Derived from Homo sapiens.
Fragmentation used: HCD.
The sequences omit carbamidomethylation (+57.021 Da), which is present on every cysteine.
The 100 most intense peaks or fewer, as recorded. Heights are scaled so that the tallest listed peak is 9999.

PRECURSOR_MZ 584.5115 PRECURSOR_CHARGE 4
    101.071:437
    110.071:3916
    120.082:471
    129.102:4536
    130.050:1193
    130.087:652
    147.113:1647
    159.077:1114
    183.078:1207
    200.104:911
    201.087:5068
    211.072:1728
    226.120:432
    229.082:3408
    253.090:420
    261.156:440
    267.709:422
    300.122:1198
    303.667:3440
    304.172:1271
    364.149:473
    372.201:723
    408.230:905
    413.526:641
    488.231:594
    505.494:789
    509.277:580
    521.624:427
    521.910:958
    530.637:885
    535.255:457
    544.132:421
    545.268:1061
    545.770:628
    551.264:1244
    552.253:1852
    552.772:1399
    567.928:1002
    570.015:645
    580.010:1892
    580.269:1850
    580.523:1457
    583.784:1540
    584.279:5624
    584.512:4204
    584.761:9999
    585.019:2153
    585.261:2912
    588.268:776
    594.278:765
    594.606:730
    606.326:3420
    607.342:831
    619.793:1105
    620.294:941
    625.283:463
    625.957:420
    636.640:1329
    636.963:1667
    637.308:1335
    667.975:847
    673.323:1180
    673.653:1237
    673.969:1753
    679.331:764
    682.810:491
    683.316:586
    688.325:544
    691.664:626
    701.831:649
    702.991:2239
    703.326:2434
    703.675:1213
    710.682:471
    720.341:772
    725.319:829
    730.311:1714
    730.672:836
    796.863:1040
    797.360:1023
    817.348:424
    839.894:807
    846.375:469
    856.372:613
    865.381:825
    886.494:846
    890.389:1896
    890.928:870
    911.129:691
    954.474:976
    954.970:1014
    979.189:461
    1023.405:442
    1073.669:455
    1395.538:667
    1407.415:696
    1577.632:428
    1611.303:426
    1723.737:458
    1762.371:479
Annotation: 147.113 (y1 +K); 261.156 (y2 +N); 408.230 (y3 +F); 509.277 (y4 +T); 606.326 (y5 +P); 303.667 (y5^2); 372.201 (y6^2 +H); 619.793 (y10^2); 413.526 (y10^3); 688.325 (y11^2 +H); 521.910 (y13^3 +TS); 890.389 (y15^2 +TD); 636.640 (y16^3 +K); 702.991 (y18^3 +AQ); 229.082 (b2 +[Acetyl]-DA); 300.122 (b3 +A); 865.381 (b15^2); 730.311 (b19^3); 129.102 (y1-18); 130.087 (y1-17); 211.072 (b2-18); 856.372 (b8-17); 130.050 (a1); 201.087 (a2); 580.010 (parent-18^4); 580.269 (parent-17^4); 584.512 (parent^4); 101.071 (immonium Q); 110.071 (immonium H); 120.082 (immonium F); 580.523 (parent-17^4 13C); 584.761 (parent^4 13C); 620.294 (y10^2 13C); 703.326 (y18^3 13C)
ID: [Acetyl]-DAAQKTDTSHHDQDHPTFNK
Est. probability: 99%
Calculated mass: 2334.0261 Da | Mass error: -3.9 ppm